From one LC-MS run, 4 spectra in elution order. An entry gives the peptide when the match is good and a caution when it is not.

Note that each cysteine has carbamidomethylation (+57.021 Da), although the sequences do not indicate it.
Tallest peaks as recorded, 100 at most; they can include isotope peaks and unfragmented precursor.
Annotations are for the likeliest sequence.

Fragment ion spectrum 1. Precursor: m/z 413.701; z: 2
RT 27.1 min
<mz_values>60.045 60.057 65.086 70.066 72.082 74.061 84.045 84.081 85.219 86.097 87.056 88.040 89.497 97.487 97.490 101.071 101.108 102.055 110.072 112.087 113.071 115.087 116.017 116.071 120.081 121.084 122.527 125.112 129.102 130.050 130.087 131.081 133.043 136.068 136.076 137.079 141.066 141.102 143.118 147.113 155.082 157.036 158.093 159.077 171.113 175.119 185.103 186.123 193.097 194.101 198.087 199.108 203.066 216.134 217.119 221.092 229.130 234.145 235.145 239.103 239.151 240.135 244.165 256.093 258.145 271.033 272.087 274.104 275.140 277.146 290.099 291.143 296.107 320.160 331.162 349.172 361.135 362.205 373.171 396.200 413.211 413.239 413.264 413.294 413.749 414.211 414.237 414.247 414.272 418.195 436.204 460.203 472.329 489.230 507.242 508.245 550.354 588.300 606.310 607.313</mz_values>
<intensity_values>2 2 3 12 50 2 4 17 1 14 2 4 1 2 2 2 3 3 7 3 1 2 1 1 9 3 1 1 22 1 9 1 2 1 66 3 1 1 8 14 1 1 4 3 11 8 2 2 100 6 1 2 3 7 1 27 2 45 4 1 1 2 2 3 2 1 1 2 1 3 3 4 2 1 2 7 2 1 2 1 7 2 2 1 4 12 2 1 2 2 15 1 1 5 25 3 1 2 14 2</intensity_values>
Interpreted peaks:
m/z 147.11: y1 +K
m/z 234.15: y2 +S
m/z 349.17: y3 +D
m/z 436.20: y4 +S
m/z 507.24: y5 +A
m/z 606.31: y6 +V
m/z 221.09: b2 +GY
m/z 320.16: b3 +V
m/z 129.10: y1-H2O
m/z 130.09: y1-NH3
m/z 216.13: y2-H2O
m/z 217.12: y2-NH3
m/z 331.16: y3-H2O
m/z 418.20: y4-H2O
m/z 489.23: y5-H2O
m/z 588.30: y6-H2O
m/z 193.10: a2
m/z 131.08: internal AS-CO
m/z 141.07: internal AS-H2O
m/z 143.12: internal VA-CO
m/z 159.08: internal AS
m/z 171.11: internal VA
m/z 203.07: internal SD
m/z 240.14: internal VAS-H2O
m/z 256.09: internal ASD-H2O
m/z 258.15: internal VAS
m/z 272.09: internal SDS-H2O
m/z 274.10: internal ASD
m/z 290.10: internal SDS
m/z 361.14: internal ASDS
m/z 373.17: internal VASD
m/z 60.05: Imm-S
m/z 72.08: Imm-V
m/z 84.08: Imm-K-NH3
m/z 88.04: Imm-D
m/z 101.11: Imm-K
m/z 136.08: Imm-Y
m/z 137.08: Imm-Y iso1
m/z 194.10: a2 iso1
m/z 508.25: y5 iso1
m/z 607.31: y6 iso1
Rank 1: GYVASDSK
How sure: very likely, 95%
Mods: none; Chemical formula: C35H55N9O14; Intensity explained: 75%; Bonds covered: 6 of 7; Order not shown by the fragments: G1-Y2

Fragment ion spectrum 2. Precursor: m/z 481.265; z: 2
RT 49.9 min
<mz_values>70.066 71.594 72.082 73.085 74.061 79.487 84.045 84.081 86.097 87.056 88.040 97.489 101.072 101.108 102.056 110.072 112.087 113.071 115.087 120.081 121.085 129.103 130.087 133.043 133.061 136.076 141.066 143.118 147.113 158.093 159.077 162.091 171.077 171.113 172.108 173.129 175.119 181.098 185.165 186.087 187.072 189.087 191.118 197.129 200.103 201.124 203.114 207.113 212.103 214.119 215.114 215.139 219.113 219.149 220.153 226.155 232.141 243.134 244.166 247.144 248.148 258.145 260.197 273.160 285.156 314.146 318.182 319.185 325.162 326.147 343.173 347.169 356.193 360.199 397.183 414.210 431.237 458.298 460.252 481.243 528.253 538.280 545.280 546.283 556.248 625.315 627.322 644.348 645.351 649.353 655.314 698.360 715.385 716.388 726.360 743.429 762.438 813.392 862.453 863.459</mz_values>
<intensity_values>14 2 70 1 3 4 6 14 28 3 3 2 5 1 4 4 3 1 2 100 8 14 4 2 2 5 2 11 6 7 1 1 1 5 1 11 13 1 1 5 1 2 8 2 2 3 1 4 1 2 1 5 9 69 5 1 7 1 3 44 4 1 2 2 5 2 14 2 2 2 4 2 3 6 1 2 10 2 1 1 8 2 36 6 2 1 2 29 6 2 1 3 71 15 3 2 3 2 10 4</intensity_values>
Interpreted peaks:
m/z 175.12: y1 +R
m/z 232.14: y2 +G
m/z 360.20: y3 +Q
m/z 431.24: y4 +A
m/z 545.28: y5 +N
m/z 644.35: y6 +V
m/z 715.39: y7 +A
m/z 862.45: y8 +F
m/z 247.14: b2 +VF
m/z 318.18: b3 +A
m/z 158.09: y1-NH3
m/z 215.11: y2-NH3
m/z 343.17: y3-NH3
m/z 414.21: y4-NH3
m/z 528.25: y5-NH3
m/z 627.32: y6-NH3
m/z 698.36: y7-NH3
m/z 219.15: a2
m/z 143.12: internal AV-CO
m/z 171.11: internal AV
m/z 172.11: internal AQ-CO
m/z 186.09: internal NA
m/z 191.12: internal FA-CO
m/z 200.10: internal AQ
m/z 214.12: internal VN
m/z 219.11: internal FA
m/z 285.16: internal AVN
m/z 314.15: internal NAQ
m/z 356.19: internal AVNA
m/z 72.08: Imm-V
m/z 84.05: Imm-Q-NH3
m/z 87.06: Imm-N
m/z 101.07: Imm-Q
m/z 112.09: Imm-R-NH3
m/z 120.08: Imm-F
m/z 73.09: Imm-V iso1
m/z 121.09: Imm-F iso1
m/z 220.15: a2 iso1
m/z 248.15: b2 iso1
m/z 319.19: b3 iso1
m/z 546.28: y5 iso1
m/z 645.35: y6 iso1
m/z 716.39: y7 iso1
m/z 863.46: y8 iso1
Rank 1: VFAVNAQGR
How sure: near certain, 99%
Mods: none; Chemical formula: C42H68N14O12; Intensity explained: 76%; Bonds covered: 8 of 8; Order not shown by the fragments: none

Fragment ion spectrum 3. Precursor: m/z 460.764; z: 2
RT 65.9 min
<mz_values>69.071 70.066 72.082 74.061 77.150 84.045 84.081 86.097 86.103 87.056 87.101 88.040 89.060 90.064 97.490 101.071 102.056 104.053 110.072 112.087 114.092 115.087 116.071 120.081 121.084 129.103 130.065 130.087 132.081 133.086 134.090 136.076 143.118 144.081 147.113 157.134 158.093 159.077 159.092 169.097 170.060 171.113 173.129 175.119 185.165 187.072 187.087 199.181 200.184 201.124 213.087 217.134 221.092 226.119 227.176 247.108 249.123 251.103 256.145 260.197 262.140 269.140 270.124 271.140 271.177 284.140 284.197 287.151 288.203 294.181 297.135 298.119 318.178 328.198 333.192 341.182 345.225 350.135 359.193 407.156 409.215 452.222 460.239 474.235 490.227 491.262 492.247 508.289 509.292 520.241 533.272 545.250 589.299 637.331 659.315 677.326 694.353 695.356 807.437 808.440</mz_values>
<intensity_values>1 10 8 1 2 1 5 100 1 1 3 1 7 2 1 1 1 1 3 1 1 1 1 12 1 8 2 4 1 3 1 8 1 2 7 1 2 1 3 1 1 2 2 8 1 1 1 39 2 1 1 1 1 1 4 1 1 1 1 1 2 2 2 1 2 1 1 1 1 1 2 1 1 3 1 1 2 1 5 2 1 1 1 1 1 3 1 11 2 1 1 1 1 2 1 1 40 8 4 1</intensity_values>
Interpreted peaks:
m/z 175.12: y1 +R
m/z 288.20: y2 +L
m/z 345.23: y3 +G
m/z 508.29: y4 +Y
m/z 637.33: y5 +E
m/z 694.35: y6 +G
m/z 807.44: y7 +L
m/z 227.18: b2 +LL
m/z 284.20: b3 +G
m/z 158.09: y1-NH3
m/z 271.18: y2-NH3
m/z 328.20: y3-NH3
m/z 491.26: y4-NH3
m/z 677.33: y6-NH3
m/z 199.18: a2
m/z 143.12: internal LG-CO
m/z 159.08: internal GE-CO
m/z 171.11: internal LG
m/z 187.07: internal GE
m/z 221.09: internal YG
m/z 350.14: internal GEY
m/z 407.16: internal GEYG
m/z 84.05: Imm-E-H2O
m/z 86.10: Imm-L/I
m/z 102.06: Imm-E
m/z 112.09: Imm-R-NH3
m/z 136.08: Imm-Y
m/z 87.10: Imm-L/I iso1
m/z 200.18: a2 iso1
m/z 509.29: y4 iso1
m/z 695.36: y6 iso1
m/z 808.44: y7 iso1
Rank 1: LLGEYGLR
How sure: toss-up, 60%
Competing matches: IIGEYGLR (long shot, 15%); LIGEYGLR (long shot, 15%)
Mass alone cannot separate the I and L versions.

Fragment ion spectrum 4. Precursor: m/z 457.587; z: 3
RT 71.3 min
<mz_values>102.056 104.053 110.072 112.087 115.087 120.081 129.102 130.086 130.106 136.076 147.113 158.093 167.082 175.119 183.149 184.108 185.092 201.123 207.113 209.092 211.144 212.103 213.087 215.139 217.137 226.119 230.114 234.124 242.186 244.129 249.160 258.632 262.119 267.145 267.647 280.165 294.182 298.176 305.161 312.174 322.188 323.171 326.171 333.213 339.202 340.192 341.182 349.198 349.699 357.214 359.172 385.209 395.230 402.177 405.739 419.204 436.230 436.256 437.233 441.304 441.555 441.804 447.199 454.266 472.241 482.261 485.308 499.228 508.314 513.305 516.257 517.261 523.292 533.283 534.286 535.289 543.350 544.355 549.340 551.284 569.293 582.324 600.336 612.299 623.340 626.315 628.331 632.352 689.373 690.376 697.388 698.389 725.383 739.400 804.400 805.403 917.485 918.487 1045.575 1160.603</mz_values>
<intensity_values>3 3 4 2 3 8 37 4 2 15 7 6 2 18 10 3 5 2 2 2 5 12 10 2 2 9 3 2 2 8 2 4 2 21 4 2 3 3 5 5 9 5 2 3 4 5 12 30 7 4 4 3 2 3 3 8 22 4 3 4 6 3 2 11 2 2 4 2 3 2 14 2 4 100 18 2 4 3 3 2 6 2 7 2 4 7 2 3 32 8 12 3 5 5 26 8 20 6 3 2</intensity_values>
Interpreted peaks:
m/z 175.12: y1 +R
m/z 322.19: y2 +F
m/z 436.23: y3 +N
m/z 533.28: y4 +P
m/z 267.15: y4^2+
m/z 632.35: y5 +V
m/z 689.37: y6 +G
m/z 804.40: y7 +D
m/z 917.49: y8 +I
m/z 1045.58: y9 +K
m/z 523.29: y9^2+
m/z 349.20: y9^3+
m/z 1160.60: y10 +D
m/z 211.14: b2 +LP
m/z 326.17: b3 +D
m/z 454.27: b4 +K
m/z 739.40: b7 +IDG
m/z 158.09: y1-NH3
m/z 305.16: y2-NH3
m/z 419.20: y3-NH3
m/z 516.26: y4-NH3
m/z 258.63: y4-NH3^2+
m/z 436.26: b4-H2O
m/z 549.34: b5-H2O
m/z 183.15: a2
m/z 298.18: a3
m/z 184.11: internal PN-CO
m/z 185.09: internal PD-CO
m/z 212.10: internal PN
m/z 213.09: internal PD
m/z 234.12: internal NF-CO
m/z 242.19: internal KI
m/z 244.13: internal DK
m/z 262.12: internal NF
m/z 341.18: internal PDK
m/z 357.21: internal DKI
m/z 359.17: internal PNF
m/z 385.21: internal IDGV
m/z 472.24: internal DKID
m/z 569.29: internal PDKID
m/z 626.32: internal PDKIDG
m/z 112.09: Imm-R-NH3
m/z 120.08: Imm-F
m/z 267.65: y4^2+ iso1
m/z 437.23: y3 iso1
m/z 517.26: y4-NH3 iso1
m/z 534.29: y4 iso1
m/z 535.29: y4 iso2
m/z 690.38: y6 iso1
m/z 805.40: y7 iso1
m/z 918.49: y8 iso1
Rank 1: LPDKIDGVPNFR
How sure: near certain, 99%
Mods: none; Chemical formula: C62H99N17O18; Intensity explained: 70%; Bonds covered: 10 of 11; Order not shown by the fragments: L1-P2

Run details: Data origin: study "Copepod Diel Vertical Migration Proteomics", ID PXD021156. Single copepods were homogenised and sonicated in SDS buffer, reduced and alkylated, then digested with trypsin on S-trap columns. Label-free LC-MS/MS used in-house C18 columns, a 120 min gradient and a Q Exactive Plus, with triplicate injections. Digestion was done with trypsin. Peptides were fragmented with HCD.